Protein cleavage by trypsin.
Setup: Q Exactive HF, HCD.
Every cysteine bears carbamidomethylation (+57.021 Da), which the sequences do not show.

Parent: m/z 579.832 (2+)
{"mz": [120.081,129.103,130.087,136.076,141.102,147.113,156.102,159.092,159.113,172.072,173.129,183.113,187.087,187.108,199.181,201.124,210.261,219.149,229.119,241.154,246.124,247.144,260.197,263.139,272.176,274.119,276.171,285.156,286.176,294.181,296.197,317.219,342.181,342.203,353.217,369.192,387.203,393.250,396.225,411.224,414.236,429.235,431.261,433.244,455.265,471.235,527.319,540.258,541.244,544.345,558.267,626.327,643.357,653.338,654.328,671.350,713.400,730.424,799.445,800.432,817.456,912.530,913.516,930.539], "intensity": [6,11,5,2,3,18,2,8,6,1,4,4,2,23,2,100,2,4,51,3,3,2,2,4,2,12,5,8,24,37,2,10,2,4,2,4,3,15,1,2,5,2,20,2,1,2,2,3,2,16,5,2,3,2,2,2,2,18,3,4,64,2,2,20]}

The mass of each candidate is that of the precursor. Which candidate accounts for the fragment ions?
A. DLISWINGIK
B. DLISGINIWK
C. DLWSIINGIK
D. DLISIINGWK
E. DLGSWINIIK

A fits best. Matched b and y ions per candidate: 11 for A, 7 for B, 7 for C, 7 for D and 4 for E.

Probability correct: 0.99
Interpreted peaks: y1-H2O+ = 129.103; y1-NH3+ = 130.087; y1+ = 147.113; imm W = 159.092; internal NG = 172.072; a2+ = 201.124; b2+ = 229.119; internal SW-CO = 246.124; y2+ = 260.197; internal SW = 274.119; internal ING = 285.156; y3+ = 317.219; b3+ = 342.203; internal ISW-H2O = 369.192; internal ISW = 387.203; b4-H2O+ = 411.224; y4-NH3+ = 414.236; b4+ = 429.235; y4+ = 431.261; internal WING = 471.235; y5-NH3+ = 527.319; y5+ = 544.345; y6-NH3+ = 713.400; y6+ = 730.424; y7-H2O+ = 799.445; y7-NH3+ = 800.432; y7+ = 817.456; y8-H2O+ = 912.530; y8-NH3+ = 913.516; y8+ = 930.539